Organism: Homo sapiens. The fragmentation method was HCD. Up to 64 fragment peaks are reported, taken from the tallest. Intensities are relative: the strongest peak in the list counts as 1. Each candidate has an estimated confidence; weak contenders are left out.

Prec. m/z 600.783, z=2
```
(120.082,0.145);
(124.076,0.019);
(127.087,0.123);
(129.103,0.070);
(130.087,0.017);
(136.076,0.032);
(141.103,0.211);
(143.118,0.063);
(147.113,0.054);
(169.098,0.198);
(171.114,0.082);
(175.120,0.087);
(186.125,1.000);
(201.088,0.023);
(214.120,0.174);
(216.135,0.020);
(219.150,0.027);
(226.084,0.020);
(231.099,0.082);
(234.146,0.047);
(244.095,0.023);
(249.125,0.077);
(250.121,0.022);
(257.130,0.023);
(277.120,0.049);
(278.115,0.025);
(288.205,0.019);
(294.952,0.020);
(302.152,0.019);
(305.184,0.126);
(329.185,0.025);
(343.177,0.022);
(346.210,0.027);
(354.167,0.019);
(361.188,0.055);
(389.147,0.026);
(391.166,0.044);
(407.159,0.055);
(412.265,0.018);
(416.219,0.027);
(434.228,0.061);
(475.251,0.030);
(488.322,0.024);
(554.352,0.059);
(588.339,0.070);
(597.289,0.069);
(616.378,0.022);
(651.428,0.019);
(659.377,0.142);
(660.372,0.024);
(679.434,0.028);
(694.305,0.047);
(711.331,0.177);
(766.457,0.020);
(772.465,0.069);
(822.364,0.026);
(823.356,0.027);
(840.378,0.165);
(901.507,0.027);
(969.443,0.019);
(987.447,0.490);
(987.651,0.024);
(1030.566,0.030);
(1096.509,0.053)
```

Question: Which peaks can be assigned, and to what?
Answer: 147.113 -> y1 +K | 234.146 -> y2 +S | 305.184 -> y3 +A | 434.228 -> y4 +E | 597.289 -> y5 +Y | 711.331 -> y6 +N | 840.378 -> y7 +E | 987.447 -> y8 +F | 214.120 -> b2 +NV | 361.188 -> b3 +F | 129.103 -> y1-H2O | 130.087 -> y1-NH3 | 216.135 -> y2-H2O | 416.219 -> y4-H2O | 694.305 -> y6-NH3 | 822.364 -> y7-H2O | 823.356 -> y7-NH3 | 969.443 -> y8-H2O | 343.177 -> b3-H2O | 186.125 -> a2 | 201.088 -> internal EA | 226.084 -> internal EN-H2O | 244.095 -> internal EN | 249.125 -> internal FE-CO | 250.121 -> internal NY-CO | 277.120 -> internal FE | 278.115 -> internal NY | 389.147 -> internal ENY-H2O | 391.166 -> internal FEN | 407.159 -> internal ENY | 120.082 -> F immonium | 136.076 -> Y immonium

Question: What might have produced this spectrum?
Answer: {"NVFENYEASK": "99%"}